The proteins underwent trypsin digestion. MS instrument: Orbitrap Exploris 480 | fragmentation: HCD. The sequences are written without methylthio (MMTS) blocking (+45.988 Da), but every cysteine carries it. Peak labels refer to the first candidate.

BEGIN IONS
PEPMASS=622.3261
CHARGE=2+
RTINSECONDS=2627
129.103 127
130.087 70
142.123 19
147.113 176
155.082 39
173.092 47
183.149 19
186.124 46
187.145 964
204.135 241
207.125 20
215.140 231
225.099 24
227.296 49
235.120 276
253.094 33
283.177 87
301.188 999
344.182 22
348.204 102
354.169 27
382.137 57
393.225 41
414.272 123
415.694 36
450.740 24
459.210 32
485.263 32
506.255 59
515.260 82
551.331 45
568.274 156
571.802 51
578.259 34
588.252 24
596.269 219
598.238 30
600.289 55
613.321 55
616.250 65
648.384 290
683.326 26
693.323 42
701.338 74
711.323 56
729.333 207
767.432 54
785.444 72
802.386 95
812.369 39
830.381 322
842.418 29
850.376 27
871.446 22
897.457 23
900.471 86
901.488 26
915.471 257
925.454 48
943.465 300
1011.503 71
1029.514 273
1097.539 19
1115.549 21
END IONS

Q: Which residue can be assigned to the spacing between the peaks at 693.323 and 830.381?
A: The gap is 137.058, which matches histidine (H), residue mass 137.059.

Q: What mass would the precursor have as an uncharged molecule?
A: M = (m/z − 1.00728) × 2 = 1242.638 Da.

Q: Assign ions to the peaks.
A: 147.113: y1, 204.135: y2, 301.188: y3, 414.272: y4, 551.331: y5, 648.384: y6, 785.444: y7, 393.225: y7++, 900.471: y8, 450.740: y8++, 1029.514: y9, 515.260: y9++, 571.802: y10++, 215.140: b2, 344.182: b3, 459.210: b4, 596.269: b5, 693.323: b6, 830.381: b7, 415.694: b7++, 943.465: b8, 1097.539: b10, 129.103: y1-H2O, 130.087: y1-NH3, 186.124: y2-H2O, 283.177: y3-H2O, 1011.503: y9-H2O, 506.255: y9-H2O++, 578.259: b5-H2O, 812.369: b7-H2O, 925.454: b8-H2O, 187.145: a2, 568.274: a5, 802.386: a7, 915.471: a8, 613.321: parent-H2O++, 155.082: int PG, 207.125: int HP-CO, 225.099: int DH-CO, 235.120: int HP, 253.094: int DH, 348.204: int PHL, 382.137: int EDH, 485.263: int HPHL

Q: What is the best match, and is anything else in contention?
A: TIEDHPHLPGK
Probability correct: 99%
Not ruled out: none